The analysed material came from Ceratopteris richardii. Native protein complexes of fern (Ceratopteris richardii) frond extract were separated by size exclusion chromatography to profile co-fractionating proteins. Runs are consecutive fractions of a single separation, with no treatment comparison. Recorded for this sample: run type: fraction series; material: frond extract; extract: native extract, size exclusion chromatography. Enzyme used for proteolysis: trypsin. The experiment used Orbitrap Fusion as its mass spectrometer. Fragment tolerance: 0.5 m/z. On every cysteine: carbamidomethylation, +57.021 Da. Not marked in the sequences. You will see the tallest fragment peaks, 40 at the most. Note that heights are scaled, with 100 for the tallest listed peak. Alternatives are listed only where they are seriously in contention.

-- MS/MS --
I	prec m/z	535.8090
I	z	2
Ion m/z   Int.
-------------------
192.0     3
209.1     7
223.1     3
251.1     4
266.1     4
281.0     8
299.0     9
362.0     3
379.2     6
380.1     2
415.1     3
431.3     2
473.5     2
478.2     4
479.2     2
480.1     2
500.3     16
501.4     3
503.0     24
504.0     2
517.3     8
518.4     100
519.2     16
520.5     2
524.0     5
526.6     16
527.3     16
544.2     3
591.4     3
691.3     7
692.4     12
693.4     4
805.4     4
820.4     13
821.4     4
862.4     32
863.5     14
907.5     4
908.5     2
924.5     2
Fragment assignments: [(478.2, "y4"), (591.4, "y5"), (692.4, "y6"), (805.4, "y7"), (862.4, "y8"), (500.3, "y9++"), (209.1, "b2"), (266.1, "b3"), (379.2, "b4"), (192.0, "b2-NH3"), (526.6, "precursor-H2O++"), (380.1, "b4 iso1"), (693.4, "y6 iso1"), (863.5, "y8 iso1")]
Ranking:
1. AHGITLFGVR: high
Mods: none; Matched intensity: 34%; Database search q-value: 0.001; Order not fixed by the main ion series: F7-R10